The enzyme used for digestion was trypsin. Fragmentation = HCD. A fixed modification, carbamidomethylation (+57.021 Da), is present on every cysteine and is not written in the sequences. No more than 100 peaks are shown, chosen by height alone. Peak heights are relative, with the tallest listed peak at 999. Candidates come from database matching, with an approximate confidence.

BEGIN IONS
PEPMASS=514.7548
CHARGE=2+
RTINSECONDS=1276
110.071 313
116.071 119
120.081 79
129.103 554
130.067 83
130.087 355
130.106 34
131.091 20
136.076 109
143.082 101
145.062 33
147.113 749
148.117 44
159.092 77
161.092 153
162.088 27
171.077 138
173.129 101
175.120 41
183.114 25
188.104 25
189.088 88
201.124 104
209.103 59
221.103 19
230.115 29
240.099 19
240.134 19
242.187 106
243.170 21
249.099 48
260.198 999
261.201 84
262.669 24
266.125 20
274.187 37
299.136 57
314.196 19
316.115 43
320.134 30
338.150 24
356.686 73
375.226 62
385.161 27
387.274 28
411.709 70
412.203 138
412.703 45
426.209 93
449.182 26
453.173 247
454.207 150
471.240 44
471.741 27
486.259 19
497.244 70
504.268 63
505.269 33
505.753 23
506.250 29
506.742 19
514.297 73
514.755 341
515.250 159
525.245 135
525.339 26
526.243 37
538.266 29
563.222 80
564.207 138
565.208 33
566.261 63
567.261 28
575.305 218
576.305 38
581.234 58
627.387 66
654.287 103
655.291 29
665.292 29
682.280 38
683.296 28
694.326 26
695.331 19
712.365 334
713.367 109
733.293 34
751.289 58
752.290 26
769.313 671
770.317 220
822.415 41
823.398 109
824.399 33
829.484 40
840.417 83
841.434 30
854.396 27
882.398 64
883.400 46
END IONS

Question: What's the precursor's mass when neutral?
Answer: 1027.495 Da. Working: subtract the proton mass 1.00728 from the m/z, then multiply by 2.

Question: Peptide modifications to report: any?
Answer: No, none.

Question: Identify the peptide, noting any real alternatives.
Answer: STQHAEDIK
Chance of being right: 0.99
Not ruled out: n/a

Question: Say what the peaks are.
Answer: [(110.071, "imm H"), (129.103, "y1-H2O+"), (130.087, "y1-NH3+"), (130.106, "y1-H2O+ isotope"), (131.091, "y1-NH3+ isotope"), (147.113, "y1+"), (148.117, "y1+ isotope"), (161.092, "a2+"), (171.077, "b2-H2O+"), (189.088, "b2+"), (209.103, "internal-HA"), (230.115, "internal-TQ"), (242.187, "y2-H2O+"), (243.170, "y2-NH3+"), (260.198, "y2+"), (261.201, "y2+ isotope"), (266.125, "internal-QH"), (299.136, "b3-H2O+"), (316.115, "internal-AED"), (320.134, "internal-HAE-H2O"), (338.150, "internal-HAE"), (356.686, "y6++"), (375.226, "y3+"), (385.161, "b7++"), (411.709, "y7-H2O++"), (412.203, "y7-NH3++"), (412.703, "y7-NH3++ isotope"), (426.209, "a4+"), (453.173, "internal-HAED"), (454.207, "b4+"), (471.240, "y8++"), (471.741, "y8++ isotope"), (486.259, "y4-H2O+"), (504.268, "y4+"), (505.269, "y4+ isotope"), (505.753, "prec-H2O++"), (506.250, "prec-H2O++ isotope"), (514.755, "prec++"), (525.245, "b5+"), (526.243, "b5+ isotope"), (575.305, "y5+"), (576.305, "y5+ isotope"), (654.287, "b6+"), (655.291, "b6+ isotope"), (712.365, "y6+"), (713.367, "y6+ isotope"), (769.313, "b7+"), (770.317, "b7+ isotope"), (822.415, "y7-H2O+"), (823.398, "y7-NH3+"), (824.399, "y7-NH3+ isotope"), (840.417, "y7+"), (882.398, "b8+"), (883.400, "b8+ isotope")]

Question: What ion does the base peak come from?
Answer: That peak, m/z 260.198, is y2+: the last 2 residues (IK), charge 1+.